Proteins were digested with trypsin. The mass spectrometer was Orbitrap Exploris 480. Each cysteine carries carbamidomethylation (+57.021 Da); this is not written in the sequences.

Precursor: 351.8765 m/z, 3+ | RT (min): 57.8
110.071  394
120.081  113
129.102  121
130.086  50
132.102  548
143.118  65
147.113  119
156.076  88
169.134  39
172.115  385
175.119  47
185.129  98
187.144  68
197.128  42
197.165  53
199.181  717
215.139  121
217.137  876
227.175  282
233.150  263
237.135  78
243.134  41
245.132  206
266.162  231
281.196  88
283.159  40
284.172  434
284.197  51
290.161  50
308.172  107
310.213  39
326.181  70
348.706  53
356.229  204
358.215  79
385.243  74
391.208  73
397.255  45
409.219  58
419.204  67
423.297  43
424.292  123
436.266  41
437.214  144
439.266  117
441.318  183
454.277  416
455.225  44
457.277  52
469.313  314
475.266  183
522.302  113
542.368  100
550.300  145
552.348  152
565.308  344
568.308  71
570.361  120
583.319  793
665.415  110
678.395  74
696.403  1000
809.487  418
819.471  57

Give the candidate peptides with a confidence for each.
  MILLEGLHK	0.99

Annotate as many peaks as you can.
* 110.071 = Imm-H
* 129.102 = y1-18
* 130.086 = y1-17
* 147.113 = y1
* 199.181 = int. IL-28
* 215.139 = int. LE-28
* 217.137 = a2
* 227.175 = int. IL
* 243.134 = int. LE
* 245.132 = b2
* 266.162 = y2-18
* 283.159 = y5-18^2
* 284.172 = y2
* 308.172 = int. GLH
* 348.706 = y6^2
* 358.215 = b3
* 397.255 = y3
* 436.266 = y4-18
* 437.214 = int. EGLH
* 454.277 = y4
* 565.308 = y5-18
* 583.319 = y5
* 678.395 = y6-18
* 696.403 = y6
* 809.487 = y7

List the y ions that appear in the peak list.
y1, y2, y3, y4, y5, y6 and y7.